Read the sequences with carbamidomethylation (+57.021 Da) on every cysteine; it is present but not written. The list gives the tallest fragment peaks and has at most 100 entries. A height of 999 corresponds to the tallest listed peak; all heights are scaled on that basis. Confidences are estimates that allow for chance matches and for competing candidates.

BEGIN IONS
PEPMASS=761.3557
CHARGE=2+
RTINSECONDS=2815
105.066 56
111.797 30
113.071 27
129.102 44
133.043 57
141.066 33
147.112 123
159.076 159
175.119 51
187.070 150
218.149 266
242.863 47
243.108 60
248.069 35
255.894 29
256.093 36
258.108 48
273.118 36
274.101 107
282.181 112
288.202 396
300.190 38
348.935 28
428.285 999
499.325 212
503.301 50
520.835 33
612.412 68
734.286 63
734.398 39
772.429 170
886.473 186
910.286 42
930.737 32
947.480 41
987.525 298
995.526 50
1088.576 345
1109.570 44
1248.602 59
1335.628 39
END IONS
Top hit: N[+0.9840]ASCTTNCLAPLAK
P(correct): 99%
PTMs: deamidation on N1 | Chemical formula: C61H104N18O23S2 | Matched intensity: 74% | Bonds covered: 11 of 13 | Precursor neutral mass: 1520.697 Da | Order not shown by the fragments: N1-A2, P11-L12
Identified fragments:
ion	m/z
y1-18	129.102
immonium C(cam)	133.043
y1	147.112
a2	159.076
b2	187.070
y2	218.149
int(SC)	248.069
b3-18	256.093
b3	274.101
int(LAP)	282.181
y4	428.285
y5	499.325
y6	612.412
y7	772.429
y8	886.473
b8	910.286
y9	987.525
y10	1088.576
y11	1248.602
y12	1335.628

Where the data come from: Source organism: Homo sapiens. The sample: strain: HCA2-hTert; material: primary fibroblasts; genotype: wild type; treatment: heavy SILAC labeling (13C6 Arg, 13C6 Lys); time: 4 days of labeling; medium: SILAC MEM with 15% dialyzed FBS; setting: confluent quiescent culture; fraction: 6. Fragmentation mode: HCD.